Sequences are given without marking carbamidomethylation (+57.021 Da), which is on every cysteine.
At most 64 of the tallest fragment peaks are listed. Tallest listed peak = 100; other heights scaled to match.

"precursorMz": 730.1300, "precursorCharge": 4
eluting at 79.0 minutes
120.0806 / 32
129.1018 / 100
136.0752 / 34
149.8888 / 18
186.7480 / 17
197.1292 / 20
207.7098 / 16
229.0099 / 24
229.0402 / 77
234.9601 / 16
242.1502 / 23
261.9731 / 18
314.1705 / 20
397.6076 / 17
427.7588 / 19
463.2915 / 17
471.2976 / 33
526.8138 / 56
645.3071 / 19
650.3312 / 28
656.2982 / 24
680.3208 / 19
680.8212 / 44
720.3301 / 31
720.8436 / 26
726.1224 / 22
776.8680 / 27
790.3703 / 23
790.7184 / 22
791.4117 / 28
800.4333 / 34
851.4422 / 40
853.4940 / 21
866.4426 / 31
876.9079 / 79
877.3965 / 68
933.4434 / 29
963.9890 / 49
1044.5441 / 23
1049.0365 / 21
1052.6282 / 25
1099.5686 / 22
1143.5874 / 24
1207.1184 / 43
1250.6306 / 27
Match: KVVRELQAQIAELQEDFESEKASRN, 90%
Chemical formula: C124H205N37O44
Theoretical neutral mass: 2916.4941 Da
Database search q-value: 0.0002
From protein: Myosin-10 (MYH10, P35580)
Fragment assignments: 791.4117 y7+, 656.2982 y11++, 720.3301 y12++, 776.8680 y13++, 876.9079 y15++, 933.4434 y16++, 1052.6282 b9+, 526.8138 b9++, 314.1705 internal IAE, 120.0806 imm F

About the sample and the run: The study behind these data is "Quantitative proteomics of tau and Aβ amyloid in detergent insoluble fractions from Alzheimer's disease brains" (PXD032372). Material from Homo sapiens was analysed. Experimental condition: material: frontal cortex; clinical group: Alzheimer's disease. Protease for the digest: Lys-N. These are HCD spectra acquired on Orbitrap Eclipse.